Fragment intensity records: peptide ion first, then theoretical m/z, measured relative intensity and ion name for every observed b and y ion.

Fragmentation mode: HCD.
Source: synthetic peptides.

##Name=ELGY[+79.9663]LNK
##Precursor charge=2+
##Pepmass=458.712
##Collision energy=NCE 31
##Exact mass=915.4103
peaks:
- [674.291:999] y5
- [261.156:350] y2
- [374.240:300] y3
- [337.649:180] y5++
- [147.113:170] y1
- [617.269:140] y4
- [394.191:60] y6++
- [787.375:30] y6

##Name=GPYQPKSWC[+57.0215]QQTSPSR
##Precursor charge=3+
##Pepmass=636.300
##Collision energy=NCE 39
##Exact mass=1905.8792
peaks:
- [155.081:999] b2
- [547.283:739] y5
- [675.342:490] y6
- [446.236:480] y4
- [803.401:400] y7
- [1236.543:390] y10
- [175.119:370] y1
- [359.204:370] y3
- [318.145:350] b3
- [963.431:250] y8
- [731.333:140] b12++
- [1149.511:120] y9
- [682.822:90] y11++
- [1364.638:60] y11
- [262.151:40] y2
- [758.383:40] b7
- [1461.690:40] y12
- [944.462:30] b8

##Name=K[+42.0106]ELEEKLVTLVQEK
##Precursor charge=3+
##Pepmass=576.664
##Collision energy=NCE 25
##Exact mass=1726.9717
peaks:
- [717.414:999] y6
- [714.919:889] y12++
- [816.483:360] y7
- [456.755:330] b7++
- [506.290:320] b8++
- [300.155:300] b2
- [912.504:260] b7
- [503.282:250] y4
- [779.440:250] y13++
- [616.366:200] y5
- [799.420:190] b6
- [556.814:160] b9++
- [593.856:130] y10++
- [359.211:120] y6++
- [658.377:120] y11++
- [671.325:120] b5
- [613.356:100] b10++
- [929.567:100] y8
- [1011.572:90] b8
- [413.239:80] b3
- [542.282:80] b4
- [404.214:50] y3
- [147.113:40] y1
- [400.213:40] b6++

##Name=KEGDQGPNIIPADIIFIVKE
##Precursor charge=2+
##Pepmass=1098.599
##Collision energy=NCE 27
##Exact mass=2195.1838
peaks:
- [1052.537:999] b10
- [854.949:856] b16++
- [724.873:714] b14++
- [1144.661:714] y10
- [276.155:571] y2
- [781.415:571] b15++
- [375.224:428] y3
- [430.193:428] b4
- [911.491:428] b17++
- [488.308:285] y4
- [635.376:285] y5
- [668.331:285] b13++
- [939.453:285] b9
- [961.025:285] b18++
- [861.544:143] y7

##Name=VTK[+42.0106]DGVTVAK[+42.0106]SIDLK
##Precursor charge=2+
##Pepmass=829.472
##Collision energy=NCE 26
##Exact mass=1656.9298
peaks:
- [1016.599:999] y9
- [816.483:619] y7
- [1287.715:539] y12
- [1172.688:380] y11
- [575.340:300] y5
- [915.551:290] y8
- [729.414:280] y13++
- [745.445:200] y6
- [642.346:180] b6
- [486.256:170] b4
- [543.277:160] b5
- [260.197:140] y2
- [375.224:140] y3
- [147.113:120] y1
- [779.938:120] y14++
- [1115.667:120] y10
- [743.393:100] b7
- [488.308:90] y4
- [1457.821:80] y13
- [201.123:50] b2
- [842.462:40] b8
- [371.229:30] b3
- [913.499:30] b9

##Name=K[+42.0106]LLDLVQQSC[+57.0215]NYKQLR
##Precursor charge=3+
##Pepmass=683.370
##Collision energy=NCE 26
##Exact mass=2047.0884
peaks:
- [882.957:999] y14++
- [826.415:360] y13++
- [284.197:190] b2
- [768.901:170] y12++
- [712.359:160] y11++
- [939.499:160] y15++
- [662.825:120] y10++
- [397.281:80] b3
- [1068.526:70] y8
- [512.308:50] b4
- [1324.643:50] y10
- [1196.584:40] y9
- [175.119:30] y1
- [598.796:30] y9++
- [625.392:30] b5
- [981.493:30] y7
- [416.262:10] y3
- [534.766:10] y8++
- [544.357:10] y4
- [707.420:10] y5
- [724.460:10] b6
- [821.463:10] y6

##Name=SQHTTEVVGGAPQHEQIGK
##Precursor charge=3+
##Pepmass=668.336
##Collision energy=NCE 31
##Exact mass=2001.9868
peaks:
- [468.749:999] y8++
- [936.490:949] y8
- [783.363:566] b7
- [1121.570:433] y11
- [684.295:366] b6
- [204.134:350] y2
- [711.378:300] y6
- [894.455:300] y17++
- [561.289:283] y11++
- [825.926:283] y16++
- [775.402:266] y15++
- [353.157:250] b3
- [1220.638:216] y12
- [996.474:200] b10
- [147.113:183] y1
- [216.098:166] b2
- [610.823:150] y12++
- [454.204:100] b4
- [882.432:83] b8
- [900.437:83] b17++
- [1067.512:83] b11
- [317.218:67] y3
- [532.778:67] y10++
- [574.320:67] y5
- [839.437:67] y7
- [1064.548:67] y10
- [392.185:50] b7++
- [498.741:50] b10++
- [1007.527:50] y9
- [159.113:33] y3++

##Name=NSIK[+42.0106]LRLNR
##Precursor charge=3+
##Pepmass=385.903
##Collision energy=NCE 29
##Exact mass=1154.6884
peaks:
- [421.272:999] y6++
- [477.814:500] y7++
- [521.330:500] y8++
- [336.219:340] y5++
- [175.119:70] y1
- [279.677:70] y4++
- [402.246:60] y3
- [202.082:40] b2
- [289.162:20] y2
- [315.166:10] b3

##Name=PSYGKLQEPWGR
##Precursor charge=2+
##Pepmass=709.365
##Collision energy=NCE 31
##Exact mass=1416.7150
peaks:
- [885.458:999] y7
- [515.273:960] y4
- [772.374:730] y6
- [660.838:577] y11++
- [617.322:538] y10++
- [1070.574:500] y9
- [644.315:384] y5
- [185.092:307] b2
- [533.272:307] b5
- [535.791:230] y9++
- [646.356:192] b6
- [903.457:192] b8
- [1013.553:192] y8
- [1233.637:192] y10
- [348.155:154] b3
- [405.177:154] b4
- [1320.670:154] y11
- [175.119:115] y1
- [232.140:115] y2
- [507.280:115] y8++
- [774.414:77] b7
- [418.220:38] y3